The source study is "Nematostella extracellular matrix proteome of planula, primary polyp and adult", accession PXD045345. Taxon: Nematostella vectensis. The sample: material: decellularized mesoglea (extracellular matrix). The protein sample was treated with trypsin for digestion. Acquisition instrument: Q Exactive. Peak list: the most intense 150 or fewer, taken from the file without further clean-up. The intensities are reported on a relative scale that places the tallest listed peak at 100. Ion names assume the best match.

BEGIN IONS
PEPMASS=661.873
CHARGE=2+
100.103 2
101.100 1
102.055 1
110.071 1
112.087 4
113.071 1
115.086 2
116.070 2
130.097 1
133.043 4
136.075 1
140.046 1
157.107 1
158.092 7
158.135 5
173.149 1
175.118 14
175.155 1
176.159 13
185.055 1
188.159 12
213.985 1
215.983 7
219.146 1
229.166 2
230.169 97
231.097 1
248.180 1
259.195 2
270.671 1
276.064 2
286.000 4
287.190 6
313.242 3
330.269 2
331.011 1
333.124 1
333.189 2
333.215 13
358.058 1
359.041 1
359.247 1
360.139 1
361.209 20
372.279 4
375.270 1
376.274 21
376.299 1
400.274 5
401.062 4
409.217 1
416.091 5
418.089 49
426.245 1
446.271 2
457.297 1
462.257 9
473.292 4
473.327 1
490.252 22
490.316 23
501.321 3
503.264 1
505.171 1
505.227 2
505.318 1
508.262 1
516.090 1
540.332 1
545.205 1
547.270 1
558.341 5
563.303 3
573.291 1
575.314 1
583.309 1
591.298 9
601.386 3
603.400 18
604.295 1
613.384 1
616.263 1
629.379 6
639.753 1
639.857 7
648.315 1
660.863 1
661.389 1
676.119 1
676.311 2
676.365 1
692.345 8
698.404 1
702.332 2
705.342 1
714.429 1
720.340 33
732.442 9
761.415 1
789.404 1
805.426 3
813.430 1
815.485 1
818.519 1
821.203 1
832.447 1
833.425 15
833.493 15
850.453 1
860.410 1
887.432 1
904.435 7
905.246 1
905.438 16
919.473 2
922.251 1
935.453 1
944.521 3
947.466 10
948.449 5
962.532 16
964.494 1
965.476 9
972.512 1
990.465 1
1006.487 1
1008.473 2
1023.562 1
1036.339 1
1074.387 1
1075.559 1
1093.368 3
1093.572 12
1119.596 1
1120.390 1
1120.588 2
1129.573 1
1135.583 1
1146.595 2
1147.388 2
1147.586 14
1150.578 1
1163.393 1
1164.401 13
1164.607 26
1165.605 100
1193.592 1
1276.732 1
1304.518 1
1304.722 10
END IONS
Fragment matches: E immonium (102.055); cleaved tag (230.169); a1 (333.215); y1-NH3 (359.247); int. ETE (360.139); b1 (361.209); y1 (376.274); a2 (462.257); y2-NH3 (473.292); b2 (490.252); y2 (490.316); a3 (563.303); b3-H2O (573.291); b3 (591.298); y3 (603.400); a4 (692.345); b4-H2O (702.332); y4-H2O (714.429); b4 (720.340); y4 (732.442); a5 (805.426); y5-H2O (815.485); b5 (833.425); y5 (833.493); a6 (919.473); y6-H2O (944.521); b6 (947.466); y6 (962.532)
Best hit: (+229.16)-METEINK(+229.16)
Probability correct: 0.99
Modified residues: a TMT 6/10/11-plex tag on the N-terminus and a TMT 6/10/11-plex tag on K7 | Monoisotopic mass: 1321.7317 Da | Intensity explained: 43% | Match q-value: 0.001 | From protein: UTP--glucose-1-phosphate uridylyltransferase (NEMVEDRAFT_v1g178554, A7RIW3) | Protein's organism: Nematostella vectensis | Precursor neutral mass: 1321.731 Da | Order not fixed by the main ion series: none